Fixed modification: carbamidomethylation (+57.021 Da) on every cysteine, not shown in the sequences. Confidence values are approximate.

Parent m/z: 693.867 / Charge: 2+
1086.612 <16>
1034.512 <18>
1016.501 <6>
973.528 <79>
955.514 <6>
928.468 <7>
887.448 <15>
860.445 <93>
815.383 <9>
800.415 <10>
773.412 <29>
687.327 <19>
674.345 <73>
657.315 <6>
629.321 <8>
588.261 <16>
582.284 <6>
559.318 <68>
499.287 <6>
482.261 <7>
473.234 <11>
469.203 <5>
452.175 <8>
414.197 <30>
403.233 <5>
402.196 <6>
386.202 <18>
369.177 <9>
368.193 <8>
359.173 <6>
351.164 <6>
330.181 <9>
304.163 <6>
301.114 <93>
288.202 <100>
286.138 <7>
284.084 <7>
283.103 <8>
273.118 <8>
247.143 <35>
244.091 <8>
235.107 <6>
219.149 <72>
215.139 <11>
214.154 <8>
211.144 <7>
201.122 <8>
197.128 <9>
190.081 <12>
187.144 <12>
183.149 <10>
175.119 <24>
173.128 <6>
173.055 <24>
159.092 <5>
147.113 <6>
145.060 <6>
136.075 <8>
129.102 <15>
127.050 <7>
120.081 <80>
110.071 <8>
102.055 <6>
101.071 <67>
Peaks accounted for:
ion	m/z
Q immonium	101.07
a2+	145.06
b2+	173.06
internal LS-CO	173.13
y1+	175.12
internal LS	201.12
internal DQ	244.09
a3+	273.12
b3-H2O+	283.10
b3-NH3+	284.08
y2+	288.20
b3+	301.11
y3-NH3+	386.20
y3+	403.23
b4+	414.20
y5+	559.32
y6-NH3+	657.32
y6+	674.35
y7+	773.41
y8+	860.45
y9-H2O+	955.51
y9+	973.53
y10+	1086.61
Putative IDs:
* GDQILSVN[Deamidated]GVDLR, 99%
PTMs: deamidation on N8; Calculated mass: 1385.7151 Da; Matched intensity: 60%; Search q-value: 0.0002

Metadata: Biological source: Mus musculus. Experimental condition: genotype: wild type. Protease: trypsin. MS/MS on Q Exactive Plus, fragmentation by HCD.